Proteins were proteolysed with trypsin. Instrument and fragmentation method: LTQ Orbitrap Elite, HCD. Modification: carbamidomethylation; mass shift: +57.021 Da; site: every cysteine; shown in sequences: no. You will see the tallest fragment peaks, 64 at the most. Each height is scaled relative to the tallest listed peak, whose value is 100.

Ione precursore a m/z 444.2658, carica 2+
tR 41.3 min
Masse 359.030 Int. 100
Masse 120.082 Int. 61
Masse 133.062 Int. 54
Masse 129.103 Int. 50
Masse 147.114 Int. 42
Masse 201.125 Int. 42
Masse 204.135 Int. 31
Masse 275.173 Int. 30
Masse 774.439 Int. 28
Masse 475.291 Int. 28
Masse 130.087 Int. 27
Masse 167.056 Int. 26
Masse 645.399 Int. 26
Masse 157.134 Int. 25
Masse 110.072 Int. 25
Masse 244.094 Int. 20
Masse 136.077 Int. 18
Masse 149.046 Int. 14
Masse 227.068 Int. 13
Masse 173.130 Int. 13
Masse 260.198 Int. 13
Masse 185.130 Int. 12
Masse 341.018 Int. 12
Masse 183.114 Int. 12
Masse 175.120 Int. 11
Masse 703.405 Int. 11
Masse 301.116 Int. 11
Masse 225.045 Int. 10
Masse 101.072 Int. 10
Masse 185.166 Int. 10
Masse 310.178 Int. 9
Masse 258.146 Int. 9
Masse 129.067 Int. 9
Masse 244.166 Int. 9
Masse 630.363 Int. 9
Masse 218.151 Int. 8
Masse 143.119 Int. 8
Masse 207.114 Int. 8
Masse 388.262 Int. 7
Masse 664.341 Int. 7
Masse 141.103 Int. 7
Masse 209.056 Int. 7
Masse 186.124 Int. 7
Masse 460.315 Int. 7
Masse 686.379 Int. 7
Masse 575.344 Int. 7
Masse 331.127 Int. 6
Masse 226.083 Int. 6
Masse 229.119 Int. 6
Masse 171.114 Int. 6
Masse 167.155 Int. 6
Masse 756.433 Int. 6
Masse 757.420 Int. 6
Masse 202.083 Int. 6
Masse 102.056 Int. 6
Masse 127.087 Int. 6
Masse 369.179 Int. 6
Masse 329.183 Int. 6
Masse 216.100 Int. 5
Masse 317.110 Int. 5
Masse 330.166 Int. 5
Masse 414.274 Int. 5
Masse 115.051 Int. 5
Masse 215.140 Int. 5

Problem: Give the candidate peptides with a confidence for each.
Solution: IAQDSLIK - 0.99

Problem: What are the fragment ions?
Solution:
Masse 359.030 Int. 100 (n/a)
Masse 120.082 Int. 61 (n/a)
Masse 133.062 Int. 54 (n/a)
Masse 129.103 Int. 50 (y1-H2O)
Masse 147.114 Int. 42 (y1)
Masse 201.125 Int. 42 (n/a)
Masse 204.135 Int. 31 (n/a)
Masse 275.173 Int. 30 (n/a)
Masse 774.439 Int. 28 (y7)
Masse 475.291 Int. 28 (n/a)
Masse 130.087 Int. 27 (y1-NH3)
Masse 167.056 Int. 26 (n/a)
Masse 645.399 Int. 26 (n/a)
Masse 157.134 Int. 25 (a2)
Masse 110.072 Int. 25 (n/a)
Masse 244.094 Int. 20 (n/a)
Masse 136.077 Int. 18 (n/a)
Masse 149.046 Int. 14 (n/a)
Masse 227.068 Int. 13 (n/a)
Masse 173.130 Int. 13 (n/a)
Masse 260.198 Int. 13 (y2)
Masse 185.130 Int. 12 (b2)
Masse 341.018 Int. 12 (n/a)
Masse 183.114 Int. 12 (n/a)
Masse 175.120 Int. 11 (n/a)
Masse 703.405 Int. 11 (y6)
Masse 301.116 Int. 11 (n/a)
Masse 225.045 Int. 10 (n/a)
Masse 101.072 Int. 10 (immonium Q)
Masse 185.166 Int. 10 (n/a)
Masse 310.178 Int. 9 (n/a)
Masse 258.146 Int. 9 (n/a)
Masse 129.067 Int. 9 (n/a)
Masse 244.166 Int. 9 (n/a)
Masse 630.363 Int. 9 (n/a)
Masse 218.151 Int. 8 (n/a)
Masse 143.119 Int. 8 (n/a)
Masse 207.114 Int. 8 (n/a)
Masse 388.262 Int. 7 (n/a)
Masse 664.341 Int. 7 (n/a)
Masse 141.103 Int. 7 (n/a)
Masse 209.056 Int. 7 (n/a)
Masse 186.124 Int. 7 (n/a)
Masse 460.315 Int. 7 (y4)
Masse 686.379 Int. 7 (y6-NH3)
Masse 575.344 Int. 7 (y5)
Masse 331.127 Int. 6 (n/a)
Masse 226.083 Int. 6 (n/a)
Masse 229.119 Int. 6 (n/a)
Masse 171.114 Int. 6 (n/a)
Masse 167.155 Int. 6 (n/a)
Masse 756.433 Int. 6 (y7-H2O)
Masse 757.420 Int. 6 (y7-NH3)
Masse 202.083 Int. 6 (n/a)
Masse 102.056 Int. 6 (n/a)
Masse 127.087 Int. 6 (n/a)
Masse 369.179 Int. 6 (n/a)
Masse 329.183 Int. 6 (n/a)
Masse 216.100 Int. 5 (n/a)
Masse 317.110 Int. 5 (n/a)
Masse 330.166 Int. 5 (n/a)
Masse 414.274 Int. 5 (n/a)
Masse 115.051 Int. 5 (n/a)
Masse 215.140 Int. 5 (n/a)

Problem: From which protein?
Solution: Increased recombination centers protein 22-1 (IRC22-1, Q59YF4), residues 131 to 138; it is shared, with other genes numbering 1.